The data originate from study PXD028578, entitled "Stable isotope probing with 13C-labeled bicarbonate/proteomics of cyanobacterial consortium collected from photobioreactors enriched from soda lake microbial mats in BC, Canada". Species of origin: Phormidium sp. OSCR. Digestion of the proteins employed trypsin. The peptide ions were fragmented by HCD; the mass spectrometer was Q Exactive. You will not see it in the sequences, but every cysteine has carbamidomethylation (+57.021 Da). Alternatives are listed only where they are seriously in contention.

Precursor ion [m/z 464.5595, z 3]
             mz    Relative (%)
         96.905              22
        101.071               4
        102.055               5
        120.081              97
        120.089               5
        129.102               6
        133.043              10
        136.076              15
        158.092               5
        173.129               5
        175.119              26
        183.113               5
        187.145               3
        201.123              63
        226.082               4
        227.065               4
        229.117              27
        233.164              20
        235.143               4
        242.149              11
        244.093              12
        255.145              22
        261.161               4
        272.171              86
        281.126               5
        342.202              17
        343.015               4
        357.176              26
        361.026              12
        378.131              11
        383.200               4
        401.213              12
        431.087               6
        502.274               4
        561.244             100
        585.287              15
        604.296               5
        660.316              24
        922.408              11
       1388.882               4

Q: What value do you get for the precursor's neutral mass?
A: 1390.657 Da, where the mass equals 3 times (m/z − 1.00728).

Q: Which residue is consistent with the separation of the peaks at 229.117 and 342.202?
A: Gap: 113.085 | Match: leucine or isoleucine (L/I) | Residue mass: 113.084

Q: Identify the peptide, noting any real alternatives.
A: DLLQDFVCEPR, 0.99

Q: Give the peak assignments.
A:
ion	m/z
Imm-Q	101.071
Imm-E	102.055
Imm-F	120.081
Imm-C(cam)	133.043
y1-NH3	158.092
y1	175.119
a2	201.123
b2	229.117
int. LQ	242.149
int. QD	244.093
y2-NH3	255.145
y2	272.171
y4++	281.126
b3	342.202
int. LQD	357.176
y3-H2O	383.200
y3	401.213
y4	561.244
b5	585.287
y5	660.316
y7	922.408

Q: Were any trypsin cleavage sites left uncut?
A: It has none.